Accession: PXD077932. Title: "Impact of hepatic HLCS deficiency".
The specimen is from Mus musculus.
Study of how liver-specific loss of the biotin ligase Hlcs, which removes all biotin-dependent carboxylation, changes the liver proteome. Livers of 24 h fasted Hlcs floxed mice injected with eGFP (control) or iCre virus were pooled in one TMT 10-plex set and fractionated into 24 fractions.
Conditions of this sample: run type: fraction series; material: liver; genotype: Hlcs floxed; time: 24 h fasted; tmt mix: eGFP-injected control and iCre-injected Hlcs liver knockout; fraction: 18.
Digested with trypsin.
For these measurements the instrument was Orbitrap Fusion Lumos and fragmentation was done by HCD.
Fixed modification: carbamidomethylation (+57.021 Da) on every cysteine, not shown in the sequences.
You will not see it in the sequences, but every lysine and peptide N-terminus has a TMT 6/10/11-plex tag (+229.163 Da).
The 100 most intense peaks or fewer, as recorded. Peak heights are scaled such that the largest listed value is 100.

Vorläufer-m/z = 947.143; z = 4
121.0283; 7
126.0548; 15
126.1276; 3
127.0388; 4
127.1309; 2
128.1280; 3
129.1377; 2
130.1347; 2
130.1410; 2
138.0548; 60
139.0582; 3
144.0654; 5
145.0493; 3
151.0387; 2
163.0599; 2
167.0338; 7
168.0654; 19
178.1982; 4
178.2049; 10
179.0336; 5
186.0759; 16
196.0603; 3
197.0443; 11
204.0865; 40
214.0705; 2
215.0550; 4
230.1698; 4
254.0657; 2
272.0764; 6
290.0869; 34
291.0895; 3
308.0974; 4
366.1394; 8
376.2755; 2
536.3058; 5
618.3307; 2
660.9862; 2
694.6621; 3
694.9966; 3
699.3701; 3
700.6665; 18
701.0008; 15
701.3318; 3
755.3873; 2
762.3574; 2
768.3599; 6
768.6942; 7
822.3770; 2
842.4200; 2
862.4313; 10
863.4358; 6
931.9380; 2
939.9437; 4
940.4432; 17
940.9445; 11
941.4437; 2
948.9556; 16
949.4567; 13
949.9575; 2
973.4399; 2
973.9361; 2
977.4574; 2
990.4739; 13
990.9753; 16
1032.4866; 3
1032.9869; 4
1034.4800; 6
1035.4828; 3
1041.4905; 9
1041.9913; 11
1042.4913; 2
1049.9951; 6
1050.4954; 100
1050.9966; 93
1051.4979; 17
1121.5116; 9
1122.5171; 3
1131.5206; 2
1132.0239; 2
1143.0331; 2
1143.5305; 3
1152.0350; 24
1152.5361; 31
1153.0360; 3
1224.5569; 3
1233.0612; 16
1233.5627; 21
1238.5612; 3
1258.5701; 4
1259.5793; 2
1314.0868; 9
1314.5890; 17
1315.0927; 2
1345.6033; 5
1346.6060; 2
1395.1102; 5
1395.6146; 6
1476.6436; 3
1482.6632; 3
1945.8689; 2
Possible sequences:
1. AN(HexNAc3Hex6NeuGc1)HSHSGDYYCK	good, 90%
Formula: C147[13C]8H239N25[15N]2O79S
Calculated mass: 3784.5444 Da
Cleavages seen: 10 of 11
Observed mass: 3784.543 Da
Marked peaks: 376.2755 -> y1 | 536.3058 -> y2 | 699.3701 -> y3 | 862.4313 -> y4 | 977.4574 -> y5 | 1034.4800 -> y6 | 1121.5116 -> y7 | 1258.5701 -> y8 | 1345.6033 -> y9 | 1482.6632 -> y10 | 138.0548 -> oxonium HexNAc fragment | 144.0654 -> oxonium HexNAc fragment | 168.0654 -> oxonium HexNAc-2H2O | 186.0759 -> oxonium HexNAc-H2O | 204.0865 -> oxonium HexNAc | 290.0869 -> oxonium NeuGc-H2O | 308.0974 -> oxonium NeuGc | 366.1394 -> oxonium HexHexNAc | 700.6665 -> Y1^3+ | 768.3599 -> Y2^3+ | 822.3770 -> Y3^3+ | 948.9556 -> Y0^2+ | 1050.4954 -> Y1^2+ | 1152.0350 -> Y2^2+ | 1233.0612 -> Y3^2+ | 1314.0868 -> Y4^2+ | 1395.1102 -> Y5^2+ | 230.1698 -> tag ion | 126.1276 -> reporter | 127.1309 -> reporter | 128.1280 -> reporter | 129.1377 -> reporter | 130.1347 -> reporter | 130.1410 -> reporter | 139.0582 -> oxonium HexNAc fragment iso1 | 291.0895 -> oxonium NeuGc-H2O iso1 | 701.0008 -> Y1^3+ iso1 | 701.3318 -> Y1^3+ iso2 | 768.6942 -> Y2^3+ iso1 | 863.4358 -> y4 iso1 | 949.4567 -> Y0^2+ iso1 | 949.9575 -> Y0^2+ iso2 | 1035.4828 -> y6 iso1 | 1050.9966 -> Y1^2+ iso1 | 1051.4979 -> Y1^2+ iso2 | 1122.5171 -> y7 iso1 | 1152.5361 -> Y2^2+ iso1 | 1153.0360 -> Y2^2+ iso2 | 1233.5627 -> Y3^2+ iso1 | 1259.5793 -> y8 iso1 | 1314.5890 -> Y4^2+ iso1 | 1315.0927 -> Y4^2+ iso2 | 1346.6060 -> y9 iso1 | 1395.6146 -> Y5^2+ iso1